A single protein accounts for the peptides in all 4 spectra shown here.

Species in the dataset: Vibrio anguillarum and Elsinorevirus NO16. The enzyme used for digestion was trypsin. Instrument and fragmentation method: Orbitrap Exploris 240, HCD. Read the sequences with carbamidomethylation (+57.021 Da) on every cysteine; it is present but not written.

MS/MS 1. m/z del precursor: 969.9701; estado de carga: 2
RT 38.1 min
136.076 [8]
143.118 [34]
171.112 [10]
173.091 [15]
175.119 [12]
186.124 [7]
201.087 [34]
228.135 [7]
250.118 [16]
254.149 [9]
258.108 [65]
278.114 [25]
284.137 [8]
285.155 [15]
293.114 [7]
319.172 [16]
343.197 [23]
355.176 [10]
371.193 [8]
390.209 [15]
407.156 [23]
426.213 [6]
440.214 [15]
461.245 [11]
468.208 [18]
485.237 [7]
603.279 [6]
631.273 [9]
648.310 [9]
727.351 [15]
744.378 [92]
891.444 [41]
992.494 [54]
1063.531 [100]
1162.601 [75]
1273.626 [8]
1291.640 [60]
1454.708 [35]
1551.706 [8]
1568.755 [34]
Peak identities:
y1: 175.119
y3: 319.172
y4: 390.209
y5: 461.245
y7: 744.378
y8: 891.444
y9: 992.494
y10: 1063.531
y11: 1162.601
y12: 1291.640
y13: 1454.708
y14: 1568.755
b2: 201.087
b3: 258.108
b4: 371.193
b5: 485.237
y7-NH3: 727.351
y12-H2O: 1273.626
y14-NH3: 1551.706
b5-NH3: 468.208
b6-NH3: 631.273
a2: 173.091
a4: 343.197
GI-CO internal: 143.118
GI internal: 171.112
IN internal: 228.135
NY-CO internal: 250.118
NY internal: 278.114
PW internal: 284.137
GIN internal: 285.155
YE internal: 293.114
PWA internal: 355.176
NYE internal: 407.156
PWAA internal: 426.213
imm Y: 136.076
Top candidate: AEGINYEVATFPWAASGR
Certainty: very high, 99%

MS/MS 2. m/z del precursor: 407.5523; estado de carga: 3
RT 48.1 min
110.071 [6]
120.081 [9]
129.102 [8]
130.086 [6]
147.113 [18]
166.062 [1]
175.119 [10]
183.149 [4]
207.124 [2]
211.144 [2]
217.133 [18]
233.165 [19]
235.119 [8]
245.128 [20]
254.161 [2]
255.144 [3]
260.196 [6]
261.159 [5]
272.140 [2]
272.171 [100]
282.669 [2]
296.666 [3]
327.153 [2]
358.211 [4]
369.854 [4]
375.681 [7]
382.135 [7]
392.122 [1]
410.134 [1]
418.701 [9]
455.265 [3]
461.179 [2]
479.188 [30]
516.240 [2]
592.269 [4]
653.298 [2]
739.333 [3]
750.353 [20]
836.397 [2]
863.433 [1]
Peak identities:
y1: 175.119
y2: 272.171
y4: 516.240
y5: 653.298
y5^2+: 327.153
y6: 750.353
y6^2+: 375.681
y7: 863.433
y9^3+: 369.854
b2: 211.144
b3: 358.211
y2-H2O: 254.161
y2-NH3: 255.144
a2: 183.149
PH-CO internal: 207.124
PF-CO internal: 217.133
FI-CO internal: 233.165
PH internal: 235.119
PF internal: 245.128
FI internal: 261.159
HED internal: 382.135
PFIP internal: 455.265
PHED internal: 479.188
imm H: 110.071
imm F: 120.081
Top candidate: LPFIPHEDPR
Certainty: very high, 99%

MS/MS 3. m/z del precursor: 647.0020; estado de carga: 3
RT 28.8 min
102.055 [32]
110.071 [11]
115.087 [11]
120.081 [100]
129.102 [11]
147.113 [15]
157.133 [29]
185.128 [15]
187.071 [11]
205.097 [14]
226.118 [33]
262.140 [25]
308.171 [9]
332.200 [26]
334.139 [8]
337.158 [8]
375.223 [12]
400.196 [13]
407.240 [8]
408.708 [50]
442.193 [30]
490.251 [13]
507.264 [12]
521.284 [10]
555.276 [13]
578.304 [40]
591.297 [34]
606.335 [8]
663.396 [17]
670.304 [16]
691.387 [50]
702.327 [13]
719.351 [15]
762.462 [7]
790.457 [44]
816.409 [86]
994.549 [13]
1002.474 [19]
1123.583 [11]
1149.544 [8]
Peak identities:
y1: 147.113
y2: 262.140
y3: 375.223
y4: 490.251
y5: 591.297
y6: 719.351
y7: 816.409
y7^2+: 408.708
y9: 1002.474
y10: 1149.544
b2: 185.128
b5: 521.284
b6: 578.304
b7: 691.387
b8: 790.457
b10: 994.549
b11: 1123.583
y1-H2O: 129.102
y6-NH3: 702.327
y7-NH3^2+: 400.196
a2: 157.133
a7: 663.396
a8: 762.462
GE internal: 187.071
FG internal: 205.097
PQ internal: 226.118
HGI internal: 308.171
FGE internal: 334.139
HGIV internal: 407.240
PQTD internal: 442.193
PQTDI internal: 555.276
PQTDID internal: 670.304
imm E: 102.055
imm H: 110.071
imm F: 120.081
Top candidate: ALAQHGIVFGEPQTDIDK
Certainty: very high, 99%

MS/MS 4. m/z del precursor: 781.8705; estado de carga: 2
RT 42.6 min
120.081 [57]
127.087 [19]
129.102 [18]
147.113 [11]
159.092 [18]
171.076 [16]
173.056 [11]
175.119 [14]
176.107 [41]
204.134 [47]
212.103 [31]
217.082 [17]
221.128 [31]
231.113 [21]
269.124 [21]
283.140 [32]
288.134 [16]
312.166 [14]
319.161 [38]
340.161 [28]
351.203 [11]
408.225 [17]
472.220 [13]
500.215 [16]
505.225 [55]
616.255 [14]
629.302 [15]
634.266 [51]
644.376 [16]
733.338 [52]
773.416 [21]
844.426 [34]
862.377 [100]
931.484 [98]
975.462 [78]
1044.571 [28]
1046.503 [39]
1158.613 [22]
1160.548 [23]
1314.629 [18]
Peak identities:
y1: 147.113
y2: 204.134
y3: 319.161
y5: 505.225
y6: 634.266
y7: 733.338
y8: 862.377
y9: 975.462
y10: 1046.503
y11: 1160.548
y12^2+: 629.302
y13: 1314.629
y1-H2O: 129.102
y6-H2O: 616.255
b2-H2O: 231.113
b3-H2O: 288.134
b5-NH3: 500.215
a2: 221.128
DG internal: 173.056
PN internal: 212.103
GPN internal: 269.124
PNA internal: 283.140
GPNA internal: 340.161
imm F: 120.081
Top candidate: FTGPNAIEVEGEDGK
Certainty: very high, 99%
Apparently also in the isolation window: TDSTNLSAEAVEAVR (2+, m/z 781.88): y1 175.119, b2 217.082, y6 644.376, y7 773.416, y9 931.484, y10 1044.571, y11 1158.613

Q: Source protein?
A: Dihydrolipoyl dehydrogenase (lpdA, A0A191W1L6, Vibrio anguillarum).

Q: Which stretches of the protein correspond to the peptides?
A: ALAQHGIVFGEPQTDIDK (68-85), FTGPNAIEVEGEDGK (119-133), LPFIPHEDPR (152-161), AEGINYEVATFPWAASGR (369-386).

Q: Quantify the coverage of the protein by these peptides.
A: The protein has 475 residues and they cover 61 of them (13%).